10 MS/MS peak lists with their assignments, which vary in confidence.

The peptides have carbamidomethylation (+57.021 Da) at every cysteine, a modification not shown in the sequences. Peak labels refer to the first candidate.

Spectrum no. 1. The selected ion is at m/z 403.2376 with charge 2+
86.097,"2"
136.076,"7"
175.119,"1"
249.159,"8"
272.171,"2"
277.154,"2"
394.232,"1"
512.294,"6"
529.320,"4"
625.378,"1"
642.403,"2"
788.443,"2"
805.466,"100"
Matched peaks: none made
Possible peptides: no reliable match

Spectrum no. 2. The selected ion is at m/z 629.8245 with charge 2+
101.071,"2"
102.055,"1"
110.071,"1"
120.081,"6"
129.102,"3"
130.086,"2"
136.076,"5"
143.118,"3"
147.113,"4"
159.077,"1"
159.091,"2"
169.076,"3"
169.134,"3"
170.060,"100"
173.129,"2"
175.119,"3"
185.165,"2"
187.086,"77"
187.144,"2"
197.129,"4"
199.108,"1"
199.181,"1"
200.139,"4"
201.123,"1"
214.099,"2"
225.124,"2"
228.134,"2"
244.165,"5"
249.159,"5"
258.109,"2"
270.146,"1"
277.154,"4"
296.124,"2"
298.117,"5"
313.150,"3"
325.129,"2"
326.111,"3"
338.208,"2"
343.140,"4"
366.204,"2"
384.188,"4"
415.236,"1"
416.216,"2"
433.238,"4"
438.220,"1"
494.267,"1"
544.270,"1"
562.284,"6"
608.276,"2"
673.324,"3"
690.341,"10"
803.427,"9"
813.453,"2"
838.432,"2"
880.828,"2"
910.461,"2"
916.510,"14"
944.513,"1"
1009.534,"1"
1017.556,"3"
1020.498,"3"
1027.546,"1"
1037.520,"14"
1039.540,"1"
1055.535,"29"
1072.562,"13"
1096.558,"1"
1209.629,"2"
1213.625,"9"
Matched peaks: none made
Possible peptides: not identified

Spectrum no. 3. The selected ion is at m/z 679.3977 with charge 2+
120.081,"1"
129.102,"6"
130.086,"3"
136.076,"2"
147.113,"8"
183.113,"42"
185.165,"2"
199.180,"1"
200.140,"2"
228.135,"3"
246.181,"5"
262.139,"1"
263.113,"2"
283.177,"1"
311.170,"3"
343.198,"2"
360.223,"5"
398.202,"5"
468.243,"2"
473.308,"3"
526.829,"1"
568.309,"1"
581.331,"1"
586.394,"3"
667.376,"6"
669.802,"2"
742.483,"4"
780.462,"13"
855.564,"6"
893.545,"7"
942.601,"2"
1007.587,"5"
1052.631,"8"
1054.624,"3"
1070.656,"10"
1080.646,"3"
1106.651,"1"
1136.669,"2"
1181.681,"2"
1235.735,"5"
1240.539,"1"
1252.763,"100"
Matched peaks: none made
Possible peptides: no reliable match

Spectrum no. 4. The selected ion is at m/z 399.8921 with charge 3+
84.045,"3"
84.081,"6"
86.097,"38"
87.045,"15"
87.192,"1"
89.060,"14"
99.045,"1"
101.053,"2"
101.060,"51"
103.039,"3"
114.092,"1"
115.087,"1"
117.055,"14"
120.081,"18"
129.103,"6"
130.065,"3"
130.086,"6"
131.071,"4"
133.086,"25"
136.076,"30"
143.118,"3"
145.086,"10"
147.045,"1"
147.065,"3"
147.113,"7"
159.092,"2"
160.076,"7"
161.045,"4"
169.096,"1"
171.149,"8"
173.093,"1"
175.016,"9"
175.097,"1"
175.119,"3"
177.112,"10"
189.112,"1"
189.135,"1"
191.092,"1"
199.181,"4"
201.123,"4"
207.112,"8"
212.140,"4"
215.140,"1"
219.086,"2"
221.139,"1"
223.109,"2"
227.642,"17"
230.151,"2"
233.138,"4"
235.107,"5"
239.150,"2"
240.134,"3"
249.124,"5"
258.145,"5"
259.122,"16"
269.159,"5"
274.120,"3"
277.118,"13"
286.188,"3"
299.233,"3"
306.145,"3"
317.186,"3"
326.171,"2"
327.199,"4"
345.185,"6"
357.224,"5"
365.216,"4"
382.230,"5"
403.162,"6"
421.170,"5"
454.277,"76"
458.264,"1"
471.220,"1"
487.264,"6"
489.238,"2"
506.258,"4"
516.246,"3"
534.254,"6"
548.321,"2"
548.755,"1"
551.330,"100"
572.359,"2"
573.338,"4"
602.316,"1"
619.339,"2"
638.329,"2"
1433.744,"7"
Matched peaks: none made
Possible peptides: no reliable match

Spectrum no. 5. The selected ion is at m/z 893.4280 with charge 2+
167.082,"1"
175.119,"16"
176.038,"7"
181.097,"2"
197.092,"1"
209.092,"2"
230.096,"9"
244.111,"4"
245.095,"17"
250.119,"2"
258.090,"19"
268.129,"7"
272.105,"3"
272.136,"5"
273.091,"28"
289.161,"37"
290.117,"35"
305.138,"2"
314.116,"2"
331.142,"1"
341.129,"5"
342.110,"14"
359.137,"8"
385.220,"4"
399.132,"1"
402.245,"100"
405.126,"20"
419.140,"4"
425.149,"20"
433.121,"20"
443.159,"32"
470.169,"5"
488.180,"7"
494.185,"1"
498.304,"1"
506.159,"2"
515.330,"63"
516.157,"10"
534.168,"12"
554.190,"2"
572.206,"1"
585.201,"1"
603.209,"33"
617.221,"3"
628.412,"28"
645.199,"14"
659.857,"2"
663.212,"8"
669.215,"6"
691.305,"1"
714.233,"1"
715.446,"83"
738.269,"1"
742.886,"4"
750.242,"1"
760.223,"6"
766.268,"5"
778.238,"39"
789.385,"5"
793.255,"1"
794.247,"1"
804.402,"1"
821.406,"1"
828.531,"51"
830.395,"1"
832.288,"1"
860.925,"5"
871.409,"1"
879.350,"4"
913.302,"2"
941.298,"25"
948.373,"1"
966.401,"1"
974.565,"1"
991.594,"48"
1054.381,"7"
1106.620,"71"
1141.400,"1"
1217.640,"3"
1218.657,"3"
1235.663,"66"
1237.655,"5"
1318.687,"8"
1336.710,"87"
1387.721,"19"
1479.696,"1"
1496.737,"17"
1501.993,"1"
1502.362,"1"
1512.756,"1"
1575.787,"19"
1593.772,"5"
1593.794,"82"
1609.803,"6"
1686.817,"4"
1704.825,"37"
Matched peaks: none made
Possible peptides: unassigned

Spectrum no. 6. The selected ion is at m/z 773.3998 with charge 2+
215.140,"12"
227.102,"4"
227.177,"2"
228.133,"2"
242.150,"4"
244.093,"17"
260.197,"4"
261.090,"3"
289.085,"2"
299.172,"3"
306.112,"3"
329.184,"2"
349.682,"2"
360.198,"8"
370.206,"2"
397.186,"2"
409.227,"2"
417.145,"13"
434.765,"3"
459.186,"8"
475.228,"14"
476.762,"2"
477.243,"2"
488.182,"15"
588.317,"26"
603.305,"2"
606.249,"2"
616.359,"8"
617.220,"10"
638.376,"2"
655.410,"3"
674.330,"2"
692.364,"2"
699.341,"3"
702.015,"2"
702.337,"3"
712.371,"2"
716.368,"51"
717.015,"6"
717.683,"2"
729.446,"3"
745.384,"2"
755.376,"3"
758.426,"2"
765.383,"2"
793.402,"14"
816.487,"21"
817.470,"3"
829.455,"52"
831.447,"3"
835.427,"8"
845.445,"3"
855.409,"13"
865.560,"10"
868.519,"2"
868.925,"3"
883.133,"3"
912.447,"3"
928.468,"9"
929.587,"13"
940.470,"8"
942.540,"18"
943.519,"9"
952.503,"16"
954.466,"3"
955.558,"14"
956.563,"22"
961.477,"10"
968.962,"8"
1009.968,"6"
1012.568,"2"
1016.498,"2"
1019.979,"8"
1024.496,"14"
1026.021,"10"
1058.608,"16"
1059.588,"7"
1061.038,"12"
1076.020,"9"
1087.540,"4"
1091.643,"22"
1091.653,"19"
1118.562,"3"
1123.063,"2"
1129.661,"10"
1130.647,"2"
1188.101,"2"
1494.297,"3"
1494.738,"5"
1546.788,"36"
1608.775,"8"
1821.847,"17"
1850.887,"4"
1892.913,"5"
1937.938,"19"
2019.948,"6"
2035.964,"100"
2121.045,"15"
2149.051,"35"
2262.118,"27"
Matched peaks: 260.197 [y2 +LK], 616.359 [y5 +EQV], 729.446 [y6 +I], 816.487 [y7 +S], 1058.608 [y9 +EL], 1129.661 [y10 +A], 289.085 [b2 +[Acetyl]-MD], 417.145 [b3 +Q], 488.182 [b4 +A], 617.220 [b5 +E], 261.090 [a2]
Possible peptides: {"[Acetyl]-MDQAELSIEQVLK": "more likely than not, 65%"}

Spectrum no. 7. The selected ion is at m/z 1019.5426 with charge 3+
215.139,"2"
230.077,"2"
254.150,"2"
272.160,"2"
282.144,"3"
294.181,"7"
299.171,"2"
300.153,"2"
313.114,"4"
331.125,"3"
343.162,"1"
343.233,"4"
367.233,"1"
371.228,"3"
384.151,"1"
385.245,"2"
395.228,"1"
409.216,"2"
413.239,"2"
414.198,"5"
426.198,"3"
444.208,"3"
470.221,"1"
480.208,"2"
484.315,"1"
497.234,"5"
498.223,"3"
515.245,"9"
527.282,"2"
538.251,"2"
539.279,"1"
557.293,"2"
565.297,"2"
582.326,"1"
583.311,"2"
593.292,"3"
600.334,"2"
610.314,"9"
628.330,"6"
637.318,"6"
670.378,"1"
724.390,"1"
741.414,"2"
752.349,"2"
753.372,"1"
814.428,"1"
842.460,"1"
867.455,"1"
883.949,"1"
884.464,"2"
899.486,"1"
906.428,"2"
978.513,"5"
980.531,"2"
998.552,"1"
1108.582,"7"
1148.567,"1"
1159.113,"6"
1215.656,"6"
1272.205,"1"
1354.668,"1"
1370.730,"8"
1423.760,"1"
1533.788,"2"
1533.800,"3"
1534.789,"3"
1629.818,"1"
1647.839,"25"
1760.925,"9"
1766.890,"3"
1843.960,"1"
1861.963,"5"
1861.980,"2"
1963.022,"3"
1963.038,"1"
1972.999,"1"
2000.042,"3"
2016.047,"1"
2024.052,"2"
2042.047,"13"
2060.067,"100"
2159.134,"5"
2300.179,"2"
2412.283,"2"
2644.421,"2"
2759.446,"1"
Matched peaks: none made
Possible peptides: none found

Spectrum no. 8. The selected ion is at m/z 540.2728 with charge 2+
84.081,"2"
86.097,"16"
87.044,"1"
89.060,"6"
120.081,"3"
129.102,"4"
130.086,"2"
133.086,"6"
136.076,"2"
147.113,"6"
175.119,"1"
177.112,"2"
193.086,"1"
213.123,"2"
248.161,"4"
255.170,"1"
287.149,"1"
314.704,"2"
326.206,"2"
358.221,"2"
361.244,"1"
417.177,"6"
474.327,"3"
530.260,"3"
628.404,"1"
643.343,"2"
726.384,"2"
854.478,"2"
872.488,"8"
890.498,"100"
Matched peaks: none made
Possible peptides: none found

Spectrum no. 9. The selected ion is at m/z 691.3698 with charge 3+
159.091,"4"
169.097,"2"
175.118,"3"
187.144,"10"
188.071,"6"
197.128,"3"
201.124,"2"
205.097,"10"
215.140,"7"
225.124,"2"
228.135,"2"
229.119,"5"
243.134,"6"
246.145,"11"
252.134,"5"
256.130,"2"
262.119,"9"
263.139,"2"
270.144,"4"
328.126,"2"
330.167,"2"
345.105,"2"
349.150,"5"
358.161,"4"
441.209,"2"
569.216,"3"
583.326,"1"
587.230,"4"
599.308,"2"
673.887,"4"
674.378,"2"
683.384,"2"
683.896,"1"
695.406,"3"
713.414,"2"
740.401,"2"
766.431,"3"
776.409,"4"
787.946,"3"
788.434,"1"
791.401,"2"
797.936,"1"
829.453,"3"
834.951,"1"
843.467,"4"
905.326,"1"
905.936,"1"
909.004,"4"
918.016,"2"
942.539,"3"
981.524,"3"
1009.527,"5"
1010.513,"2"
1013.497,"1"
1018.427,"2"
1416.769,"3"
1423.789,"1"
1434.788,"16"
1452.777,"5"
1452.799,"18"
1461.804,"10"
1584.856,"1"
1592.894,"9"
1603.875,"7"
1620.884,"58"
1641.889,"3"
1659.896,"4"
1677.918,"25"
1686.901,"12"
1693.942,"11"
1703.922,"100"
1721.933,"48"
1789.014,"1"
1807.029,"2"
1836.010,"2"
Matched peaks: none made
Possible peptides: none found

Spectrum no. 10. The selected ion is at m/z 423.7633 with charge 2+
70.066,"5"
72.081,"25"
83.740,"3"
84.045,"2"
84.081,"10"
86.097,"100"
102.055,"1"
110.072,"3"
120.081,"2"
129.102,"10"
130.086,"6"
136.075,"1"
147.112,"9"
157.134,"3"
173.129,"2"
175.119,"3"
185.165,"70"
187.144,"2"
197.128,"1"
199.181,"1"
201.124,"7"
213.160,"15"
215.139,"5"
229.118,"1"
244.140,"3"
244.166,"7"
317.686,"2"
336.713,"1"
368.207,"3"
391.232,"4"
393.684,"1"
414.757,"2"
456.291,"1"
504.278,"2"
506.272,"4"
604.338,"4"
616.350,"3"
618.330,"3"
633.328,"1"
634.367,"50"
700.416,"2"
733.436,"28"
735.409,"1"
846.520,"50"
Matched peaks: 147.112 [y1 +K], 391.232 [y3 +PF], 634.367 [y5 +SR], 317.686 [y5 2+], 733.436 [y6 +V], 213.160 [b2 +LV], 456.291 [b4 +SR], 700.416 [b6 +PF], 129.102 [y1-H2O], 130.086 [y1-NH3], 616.350 [y5-H2O], 185.165 [a2], 414.757 [p-H2O 2+], 846.520 [p], 244.140 [internal SR], 70.066 [immonium P], 72.081 [immonium V], 84.081 [immonium K-NH3], 86.097 [immonium L/I], 120.081 [immonium F]
Possible peptides: {"LVSRPFK": "about even, 60%"}

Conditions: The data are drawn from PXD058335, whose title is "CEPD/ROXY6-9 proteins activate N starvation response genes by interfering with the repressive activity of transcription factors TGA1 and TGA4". This one is from Arabidopsis thaliana. Peptides were produced with trypsin as the protease. Acquisition was done on Q Exactive HF. Fragments with a clear isotope pattern were recalculated as singly charged ions.